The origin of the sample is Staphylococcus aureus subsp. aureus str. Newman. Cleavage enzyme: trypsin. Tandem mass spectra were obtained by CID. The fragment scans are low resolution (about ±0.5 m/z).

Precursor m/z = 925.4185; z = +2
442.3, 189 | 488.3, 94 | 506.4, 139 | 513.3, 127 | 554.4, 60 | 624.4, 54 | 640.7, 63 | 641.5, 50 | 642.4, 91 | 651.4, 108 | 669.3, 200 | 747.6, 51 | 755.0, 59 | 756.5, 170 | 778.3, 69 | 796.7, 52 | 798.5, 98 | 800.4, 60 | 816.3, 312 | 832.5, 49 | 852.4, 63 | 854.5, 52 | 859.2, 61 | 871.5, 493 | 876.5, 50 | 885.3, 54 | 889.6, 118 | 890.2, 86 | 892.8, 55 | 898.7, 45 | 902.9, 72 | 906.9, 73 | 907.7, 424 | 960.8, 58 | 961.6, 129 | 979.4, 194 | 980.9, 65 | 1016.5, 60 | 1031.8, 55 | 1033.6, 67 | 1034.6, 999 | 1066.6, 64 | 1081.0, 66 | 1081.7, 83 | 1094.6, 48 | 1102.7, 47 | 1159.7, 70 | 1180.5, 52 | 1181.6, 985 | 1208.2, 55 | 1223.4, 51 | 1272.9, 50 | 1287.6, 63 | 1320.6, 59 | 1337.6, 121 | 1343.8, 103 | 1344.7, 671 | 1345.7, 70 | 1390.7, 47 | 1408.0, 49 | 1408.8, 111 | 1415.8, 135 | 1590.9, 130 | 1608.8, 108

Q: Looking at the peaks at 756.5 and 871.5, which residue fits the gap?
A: The residue matching the gap of 115.0 is aspartate (D), residue mass 115.0.

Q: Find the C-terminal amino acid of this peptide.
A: Arginine, symbol R.

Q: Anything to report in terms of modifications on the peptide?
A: Yes. Modification entry: a heavy SILAC label on R16.

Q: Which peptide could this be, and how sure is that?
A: AFDTAYFYDNEASLGR[Label:13C(6)15N(4)] (0.99)

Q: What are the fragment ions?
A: 442.3 y4+; 513.3 y5+; 642.4 y6+; 756.5 y7+; 871.5 y8+; 1034.6 y9+; 1181.6 y10+; 1344.7 y11+; 1415.8 y12+; 890.2 y15++; 506.4 b5+; 669.3 b6+; 816.3 b7+; 979.4 b8+; 1094.6 b9+; 1337.6 b11+; 1408.8 b12+; 1608.8 b14+; 624.4 y6-H2O+; 854.5 y8-NH3+; 1016.5 y9-H2O+; 488.3 b5-H2O+; 651.4 b6-H2O+; 798.5 b7-H2O+; 961.6 b8-H2O+; 1320.6 b11-NH3+; 1390.7 b12-H2O+; 1590.9 b14-H2O+; 641.5 a6+; 1066.6 a9+; 1345.7 y11+ M+1

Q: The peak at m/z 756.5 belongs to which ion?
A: m/z 756.5 corresponds to y7+, i.e. the last 7 residues (NEASLGR), charge 1+.

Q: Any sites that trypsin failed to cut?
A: There are none.

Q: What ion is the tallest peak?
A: The ion y9+ gives the peak at m/z 1034.6; it corresponds to the last 9 residues (YDNEASLGR), charge 1+.

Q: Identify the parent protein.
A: Aldo/keto reductase family protein (NWMN_0672, A0A0H3K7I4), residues 43 to 58.